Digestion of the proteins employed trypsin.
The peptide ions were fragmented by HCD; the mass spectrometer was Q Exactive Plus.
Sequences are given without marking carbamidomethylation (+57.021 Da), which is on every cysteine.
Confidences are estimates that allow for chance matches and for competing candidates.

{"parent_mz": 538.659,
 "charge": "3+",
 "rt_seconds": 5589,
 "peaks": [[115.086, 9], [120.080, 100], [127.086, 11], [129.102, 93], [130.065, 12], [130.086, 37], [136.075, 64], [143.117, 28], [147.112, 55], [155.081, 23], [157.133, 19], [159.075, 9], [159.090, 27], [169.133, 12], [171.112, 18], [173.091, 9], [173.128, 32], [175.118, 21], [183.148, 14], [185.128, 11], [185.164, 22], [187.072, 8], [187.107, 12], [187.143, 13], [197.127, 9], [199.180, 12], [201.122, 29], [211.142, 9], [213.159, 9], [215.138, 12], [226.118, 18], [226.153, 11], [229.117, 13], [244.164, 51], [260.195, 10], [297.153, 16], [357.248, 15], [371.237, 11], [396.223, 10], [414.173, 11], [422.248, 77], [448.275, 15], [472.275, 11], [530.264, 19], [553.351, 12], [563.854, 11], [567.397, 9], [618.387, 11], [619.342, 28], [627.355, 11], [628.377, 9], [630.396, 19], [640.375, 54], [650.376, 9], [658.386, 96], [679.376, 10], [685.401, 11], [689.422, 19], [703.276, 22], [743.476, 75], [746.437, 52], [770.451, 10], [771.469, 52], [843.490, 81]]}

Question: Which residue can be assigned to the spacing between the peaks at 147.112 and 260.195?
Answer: The distance between the peaks is 113.083, which fits the residue mass of leucine or isoleucine (L/I), 113.084.

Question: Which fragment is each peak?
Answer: 129.102 is y1-H2O, 130.086 is y1-NH3, 147.112 is y1, 226.118 is internal PGA, 260.195 is y2, 297.153 is internal PGAA, 371.237 is b3, 396.223 is internal PGAAV, 422.248 is y9^2, 448.275 is y4, 640.375 is b6-H2O, 658.386 is b6, 689.422 is y7, 743.476 is a7, 746.437 is y8, 771.469 is b7, 843.490 is y9

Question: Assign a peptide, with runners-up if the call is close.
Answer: RTLLSSIPGAAVTSIK
P(correct): 99%
Runners-up: none close